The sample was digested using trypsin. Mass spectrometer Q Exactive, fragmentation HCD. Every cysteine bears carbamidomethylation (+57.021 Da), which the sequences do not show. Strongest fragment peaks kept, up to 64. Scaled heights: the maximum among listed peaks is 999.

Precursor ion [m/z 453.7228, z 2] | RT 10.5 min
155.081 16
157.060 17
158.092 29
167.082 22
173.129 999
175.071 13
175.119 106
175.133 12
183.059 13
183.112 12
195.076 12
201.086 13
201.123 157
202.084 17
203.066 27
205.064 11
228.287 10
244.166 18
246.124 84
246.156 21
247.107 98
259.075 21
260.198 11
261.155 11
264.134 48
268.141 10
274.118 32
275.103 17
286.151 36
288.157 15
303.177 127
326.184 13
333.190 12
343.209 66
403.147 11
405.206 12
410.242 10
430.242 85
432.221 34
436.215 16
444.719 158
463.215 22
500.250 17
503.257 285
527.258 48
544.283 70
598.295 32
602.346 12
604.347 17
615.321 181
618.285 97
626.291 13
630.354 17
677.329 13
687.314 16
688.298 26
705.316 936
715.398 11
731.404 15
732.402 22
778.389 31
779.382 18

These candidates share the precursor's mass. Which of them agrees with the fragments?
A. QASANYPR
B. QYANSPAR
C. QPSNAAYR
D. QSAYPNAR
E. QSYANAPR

B, sequence QYANSPAR. Tally of matched b and y ions: 2 for A, 7 for B, 2 for C, 3 for D and 3 for E.

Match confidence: high
Annotated peaks: [(175.119, "y1"), (246.156, "y2"), (343.209, "y3"), (430.242, "y4"), (544.283, "y5"), (615.321, "y6"), (778.389, "y7"), (158.092, "y1-NH3"), (326.184, "y3-NH3"), (527.258, "y5-NH3"), (598.295, "y6-NH3"), (274.118, "b2-H2O"), (275.103, "b2-NH3"), (264.134, "a2"), (444.719, "precursor-H2O 2+")]